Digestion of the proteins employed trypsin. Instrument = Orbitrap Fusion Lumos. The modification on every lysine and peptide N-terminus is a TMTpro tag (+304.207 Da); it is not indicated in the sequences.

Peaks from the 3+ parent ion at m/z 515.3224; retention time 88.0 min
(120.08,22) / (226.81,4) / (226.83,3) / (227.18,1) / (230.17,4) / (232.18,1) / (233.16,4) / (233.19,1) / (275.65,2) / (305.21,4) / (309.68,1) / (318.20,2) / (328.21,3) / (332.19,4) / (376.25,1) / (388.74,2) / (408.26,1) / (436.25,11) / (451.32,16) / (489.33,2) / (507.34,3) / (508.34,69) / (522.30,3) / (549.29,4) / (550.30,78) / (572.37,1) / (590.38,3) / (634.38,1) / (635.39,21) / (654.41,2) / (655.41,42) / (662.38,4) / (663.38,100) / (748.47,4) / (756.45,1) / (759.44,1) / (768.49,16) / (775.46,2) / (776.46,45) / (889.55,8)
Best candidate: MNILLFGK
Certainty: high, 99%
Runners-up: -
Elemental formula: C60[13C]14H124N12[15N]4O16S
Bond coverage: 7 of 7
Precursor neutral mass: 1542.945 Da
Order taken from the database: none
Assigned peaks:
ion	m/z
b3	663.38
b2	550.30
y2	508.34
b4	776.46
y3	655.41
immonium F	120.08
a3	635.39
y1	451.32
y4	768.49
b1	436.25
b5	889.55
a4	748.47
intact tag	305.21
a2	522.30
y3++	328.21
a1	408.26
int. IL	227.18
b4-NH3	759.44